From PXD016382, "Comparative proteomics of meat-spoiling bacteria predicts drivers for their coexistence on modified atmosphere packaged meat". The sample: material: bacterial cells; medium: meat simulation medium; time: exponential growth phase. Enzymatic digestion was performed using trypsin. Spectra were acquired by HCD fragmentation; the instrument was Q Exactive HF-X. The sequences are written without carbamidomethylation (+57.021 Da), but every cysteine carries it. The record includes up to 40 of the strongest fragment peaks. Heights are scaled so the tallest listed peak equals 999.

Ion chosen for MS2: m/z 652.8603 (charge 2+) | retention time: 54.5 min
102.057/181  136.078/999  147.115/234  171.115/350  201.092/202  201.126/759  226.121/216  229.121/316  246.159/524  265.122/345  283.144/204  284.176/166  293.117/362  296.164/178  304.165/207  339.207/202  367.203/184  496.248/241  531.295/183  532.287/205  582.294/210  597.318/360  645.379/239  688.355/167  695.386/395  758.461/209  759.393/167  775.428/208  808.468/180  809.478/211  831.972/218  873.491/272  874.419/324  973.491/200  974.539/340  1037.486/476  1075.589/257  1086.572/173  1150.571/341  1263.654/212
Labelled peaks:
ion	m/z
y2 +AR	246.159
y5 +HVD	597.318
y7 +LV	809.478
b3 +(pyro)-QAI	296.164
b4 +A	367.203
b5 +E	496.248
a4	339.207
Imm-E	102.057
Call: (pyro)-QAIAELVHVDAR
Posterior probability: 0.90
Mods: cyclisation to pyroglutamate on the N-terminus
Precursor error: +13.5 ppm
Explained intensity: 18%
Backbone bonds with an ion: 5 of 11
Source protein: L-lactate dehydrogenase (ldh, A0AAW8RA11)
Probably mixed in: LGEGPQIIIYDASM(ox)VAHK, 3+, precursor 653.35. Ions: y1 147.115, b2 171.115, y2 284.176, b6 582.294, y6 688.355, b7 695.386, y7 759.393, b8 808.468, y8 874.419, y9 1037.486, y10 1150.571, y11 1263.654